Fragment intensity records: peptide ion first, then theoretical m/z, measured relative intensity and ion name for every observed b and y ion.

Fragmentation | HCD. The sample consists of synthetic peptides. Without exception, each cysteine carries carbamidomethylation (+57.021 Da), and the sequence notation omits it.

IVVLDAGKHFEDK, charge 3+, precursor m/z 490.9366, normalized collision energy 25
147.113 20 y1
213.160 210 b2
262.140 40 y2
312.228 20 b3
466.235 60 y8^2
523.749 100 y9^2
538.251 20 y4
580.291 210 y10^2
629.825 999 y11^2
675.310 40 y5
679.359 230 y12^2
860.426 20 y7
931.463 20 y8
1046.490 50 y9

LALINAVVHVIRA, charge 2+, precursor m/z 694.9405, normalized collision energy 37
185.128 719 b2
298.213 440 b3
359.240 110 y3
432.774 100 y8^2
458.309 110 y4
595.367 370 y5
694.436 569 y6
793.504 250 y7
864.541 270 y8
978.584 999 y9
1091.668 410 y10
1204.752 110 y11
1275.790 90 y12

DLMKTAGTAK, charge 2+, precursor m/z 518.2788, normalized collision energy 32
147.113 380 y1
218.150 190 y2
229.118 709 b2
319.198 40 y3
338.703 120 y7^2
360.159 70 b3
376.219 150 y4
404.223 430 y8^2
409.707 10 b8^2
447.256 230 y5
460.765 290 y9^2
488.254 30 b4
548.304 999 y6
589.301 50 b5
660.339 40 b6
676.399 899 y7
717.360 30 b7
807.439 809 y8
818.408 50 b8
889.445 50 b9

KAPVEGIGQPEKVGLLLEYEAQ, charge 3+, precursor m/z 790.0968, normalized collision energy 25
147.076 999 y1
200.139 60 b2
218.114 819 y2
347.156 70 y3
396.261 40 b4
440.748 80 b9^2
510.219 140 y4
667.377 110 b13^2
695.409 160 b7
744.901 150 y13^2
808.972 270 b16^2
865.514 280 b17^2
880.489 400 b9
930.035 999 b18^2
1011.567 310 b19^2
1076.088 899 b20^2
1111.607 929 b21^2

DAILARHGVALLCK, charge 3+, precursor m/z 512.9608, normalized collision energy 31
147.113 130 y1
187.071 200 b2
300.155 130 b3
307.143 190 y2
389.222 30 b7^2
413.239 60 b4
417.733 60 b8^2
420.228 80 y3
449.252 20 y8^2
467.267 40 b9^2
502.785 100 b10^2
527.303 50 y9^2
533.312 50 y4
559.327 80 b11^2
562.821 430 y10^2
604.349 130 y5
615.870 30 b12^2
619.364 999 y11^2
640.378 30 b6
675.906 380 y12^2
703.417 20 y6
711.424 10 y13^2
760.439 50 y7
834.458 10 b8
897.497 20 y8

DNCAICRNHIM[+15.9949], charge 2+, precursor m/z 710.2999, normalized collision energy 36
166.053 390 y1
230.077 390 b2
279.137 410 y2
390.108 420 b3
416.196 120 y3
423.689 20 y6^2
461.145 260 b4
480.231 30 y7^2
502.705 30 b8^2
515.750 40 y8^2
530.239 50 y4
571.235 999 b9^2
574.229 60 b5
595.765 160 y9^2
627.777 180 b10^2
652.786 120 y10^2
686.340 80 y5
846.371 260 y6
890.361 100 b7
959.455 160 y7
1004.404 390 b8
1030.492 120 y8
1141.463 320 b9
1190.523 30 y9
1254.547 10 b10

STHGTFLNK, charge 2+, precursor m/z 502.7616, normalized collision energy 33
147.113 999 y1
189.087 60 b2
261.156 559 y2
326.146 130 b3
374.240 100 y3
383.167 90 b4
408.722 869 y7^2
459.246 100 y8^2
484.215 80 b5
622.356 100 y5
631.283 200 b6
679.377 519 y6
744.367 200 b7
816.436 230 y7

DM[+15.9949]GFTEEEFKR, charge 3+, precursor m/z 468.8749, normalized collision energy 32
175.119 679 y1
225.645 290 y3^2
263.070 320 b2
290.166 40 y4^2
303.214 330 y2
320.091 120 b3
354.687 170 y5^2
419.209 240 y6^2
450.282 689 y3
467.159 30 b4
469.733 999 y7^2
543.267 360 y8^2
571.777 519 y9^2
579.325 679 y4
708.367 849 y5
837.410 669 y6
938.458 689 y7

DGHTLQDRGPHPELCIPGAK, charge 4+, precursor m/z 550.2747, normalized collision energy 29
147.113 176 y1
218.150 59 y2
275.171 39 y3
310.115 98 b3
372.224 333 y4
405.527 39 b11^3
411.162 39 b4
477.922 39 y13^3
480.892 176 b13^3
485.308 59 y5
492.763 999 y9^2
518.587 59 b14^3
539.257 98 b10^2
571.930 78 b15^3
596.646 59 y16^3
607.787 607 b11^2
630.328 235 y17^3
645.339 137 y6
652.305 39 b6
676.014 39 y18^3
720.834 39 b13^2
758.423 274 y7
767.332 39 b7
777.376 78 b14^2
857.392 137 b15^2
887.466 118 y8
913.934 78 b16^2
984.518 59 y9

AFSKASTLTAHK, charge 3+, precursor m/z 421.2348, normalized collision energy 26
147.113 60 y1
219.113 190 b2
228.632 90 y4^2
284.172 160 y2
285.174 90 y5^2
306.145 20 b3
335.698 20 y6^2
355.209 160 y3
379.214 10 y7^2
414.732 20 y8^2
434.240 40 b4
454.248 20 b9^2
456.257 729 y4
478.780 110 y9^2
505.277 40 b5
522.296 999 y10^2
558.296 10 b11^2
569.341 180 y5
592.309 50 b6
595.830 440 y11^2
670.388 80 y6
693.357 230 b7
757.420 140 y7
806.441 30 b8
828.457 300 y8